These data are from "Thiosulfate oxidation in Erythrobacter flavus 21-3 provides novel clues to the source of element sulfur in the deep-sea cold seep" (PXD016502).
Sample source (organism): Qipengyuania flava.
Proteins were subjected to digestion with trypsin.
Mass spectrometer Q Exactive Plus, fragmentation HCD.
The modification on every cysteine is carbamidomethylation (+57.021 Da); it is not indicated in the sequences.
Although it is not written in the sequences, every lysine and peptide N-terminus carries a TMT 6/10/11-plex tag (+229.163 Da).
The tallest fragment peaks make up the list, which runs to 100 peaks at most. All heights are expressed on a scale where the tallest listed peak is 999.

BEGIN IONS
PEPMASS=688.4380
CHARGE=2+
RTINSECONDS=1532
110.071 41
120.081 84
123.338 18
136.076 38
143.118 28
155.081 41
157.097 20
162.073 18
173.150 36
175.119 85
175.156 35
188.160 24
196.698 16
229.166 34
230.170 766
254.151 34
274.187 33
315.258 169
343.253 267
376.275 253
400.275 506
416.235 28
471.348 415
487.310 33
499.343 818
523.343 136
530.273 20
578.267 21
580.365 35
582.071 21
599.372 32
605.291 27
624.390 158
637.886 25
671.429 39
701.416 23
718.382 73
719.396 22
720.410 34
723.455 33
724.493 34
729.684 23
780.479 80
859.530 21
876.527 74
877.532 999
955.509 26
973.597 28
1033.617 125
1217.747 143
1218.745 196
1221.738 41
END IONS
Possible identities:
  LGVPGVTFK, probability 99%
Modifications: only the fixed ones
Molecular formula: C60[13C]8H112N12[15N]2O15
Calculated mass: 1374.8641 Da
Mass error: -1.9 ppm
Share of listed intensity explained: 78%
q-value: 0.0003
Precursor neutral mass: 1374.861 Da
Peak labels:
| m/z | ion |
|---|---|
| 877.532 | y6 |
| 499.343 | b3 |
| 230.170 | whole tag |
| 400.275 | b2 |
| 471.348 | a3 |
| 343.253 | b1 |
| 376.275 | y1 |
| 315.258 | a1 |
| 624.390 | y3 |
| 523.343 | y2 |
| 1033.617 | y8 |
| 120.081 | imm F |
| 780.479 | y5 |
| 155.081 | int(PG) |
| 254.151 | int(GVP) |
| 723.455 | y4 |
| 859.530 | y6-H2O |
| 157.097 | int(GV) |